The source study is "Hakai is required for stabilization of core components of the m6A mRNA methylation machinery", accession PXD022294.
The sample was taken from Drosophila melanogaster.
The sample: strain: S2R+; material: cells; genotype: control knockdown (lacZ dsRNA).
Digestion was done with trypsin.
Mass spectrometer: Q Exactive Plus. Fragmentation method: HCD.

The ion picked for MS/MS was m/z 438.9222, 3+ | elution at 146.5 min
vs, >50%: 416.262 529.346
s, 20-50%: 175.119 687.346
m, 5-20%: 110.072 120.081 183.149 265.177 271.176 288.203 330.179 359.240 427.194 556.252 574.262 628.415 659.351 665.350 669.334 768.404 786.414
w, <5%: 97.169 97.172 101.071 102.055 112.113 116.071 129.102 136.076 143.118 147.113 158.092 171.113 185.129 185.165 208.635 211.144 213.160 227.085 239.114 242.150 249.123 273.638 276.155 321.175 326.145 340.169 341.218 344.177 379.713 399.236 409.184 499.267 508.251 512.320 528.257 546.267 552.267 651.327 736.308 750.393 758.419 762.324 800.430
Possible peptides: {"STHTFLVLGALR": "99%"}
Modifications: none
Formula: C60H99N17O16
Monoisotopic mass: 1313.7456 Da
Precursor mass error: -0.6 ppm
Bond coverage: 9 of 11
Protein match: Serine/threonine-protein phosphatase 4 regulatory subunit 3 (flfl, Q9VFS5)
Species: Drosophila melanogaster
Assignments: 110.07 imm H | 120.08 imm F | 143.12 int. LG-CO | 158.09 y1-NH3+ | 171.11 int. LG | 175.12 y1+ | 185.13 int. AL | 185.17 int. LV-CO | 208.64 y4++ | 213.16 int. LV | 239.11 int. TH | 242.15 int. LGA | 249.12 int. TF | 265.18 y5++ | 271.18 y2-NH3+ | 288.20 y2+ | 326.15 b3+ | 341.22 int. VLGA | 344.18 b6++ | 359.24 y3+ | 399.24 y4-NH3+ | 409.18 b4-H2O+ | 416.26 y4+ | 427.19 b4+ | 499.27 int. HTFL | 512.32 y5-NH3+ | 529.35 y5+ | 546.27 a5+ | 556.25 b5-H2O+ | 574.26 b5+ | 628.42 y6+ | 659.35 a6+ | 669.33 b6-H2O+ | 687.35 b6+ | 758.42 a7+ | 768.40 b7-H2O+ | 786.41 b7+